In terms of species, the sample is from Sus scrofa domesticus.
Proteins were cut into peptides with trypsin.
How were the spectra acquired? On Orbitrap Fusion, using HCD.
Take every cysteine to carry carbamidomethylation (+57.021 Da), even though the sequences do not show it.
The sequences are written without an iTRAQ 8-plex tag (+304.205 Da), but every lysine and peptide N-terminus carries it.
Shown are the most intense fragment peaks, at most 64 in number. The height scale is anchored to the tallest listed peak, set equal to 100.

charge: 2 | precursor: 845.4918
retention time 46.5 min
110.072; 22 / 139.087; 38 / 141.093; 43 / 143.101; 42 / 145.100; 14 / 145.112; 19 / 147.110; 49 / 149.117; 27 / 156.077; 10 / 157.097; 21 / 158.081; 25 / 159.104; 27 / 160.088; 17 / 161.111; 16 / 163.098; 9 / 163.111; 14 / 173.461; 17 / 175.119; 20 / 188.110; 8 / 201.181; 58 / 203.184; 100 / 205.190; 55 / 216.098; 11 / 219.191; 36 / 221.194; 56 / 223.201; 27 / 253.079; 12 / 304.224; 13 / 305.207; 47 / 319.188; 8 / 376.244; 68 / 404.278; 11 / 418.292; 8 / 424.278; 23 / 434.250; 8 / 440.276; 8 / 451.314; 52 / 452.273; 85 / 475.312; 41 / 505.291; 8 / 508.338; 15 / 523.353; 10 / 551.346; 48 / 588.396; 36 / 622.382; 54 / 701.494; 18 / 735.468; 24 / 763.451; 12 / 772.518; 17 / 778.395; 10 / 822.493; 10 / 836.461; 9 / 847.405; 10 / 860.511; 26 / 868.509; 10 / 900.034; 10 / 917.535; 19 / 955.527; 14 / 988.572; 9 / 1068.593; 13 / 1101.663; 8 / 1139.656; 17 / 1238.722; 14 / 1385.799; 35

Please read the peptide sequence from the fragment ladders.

The neutral mass is 1688.969 Da for the 2+ precursor at m/z 845.4918.

y series read C-terminus first; origin at water plus a proton (19.018):
y1 451.314: +432.296 = K(+304.21)
y 868.509: +417.195 = residues left unassigned
y 955.527: +87.018 = S
y 1068.593: +113.066 = L/I
MH+ minus the last y ion: 621.38 = residues left unassigned

Reading the b ions from the N-terminus, with a proton (1.007) as the start:
b1 452.273: +451.266 = F with the terminal +304.21
b2 551.346: +99.073 = V
b3 622.382: +71.036 = A
b4 735.468: +113.086 = L/I
b5 822.493: +87.025 = S

That gives FVALS[gap 417.195]K; these steps do not settle the rest. I and L are not distinguished.

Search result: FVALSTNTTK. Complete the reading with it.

417.195 Da is TNTT, whose residues add up to 417.186.
Its calculated mass is 1688.992 Da, and the precursor gives 1688.969.

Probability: 90%
Assigned peaks:
  424.278 a1
  451.314 y1
  452.273 b1
  523.353 a2
  551.346 b2
  622.382 b3
  735.468 b4
  822.493 b5
  868.509 y5
  955.527 y6
  1068.593 y7
  1139.656 y8
  1238.722 y9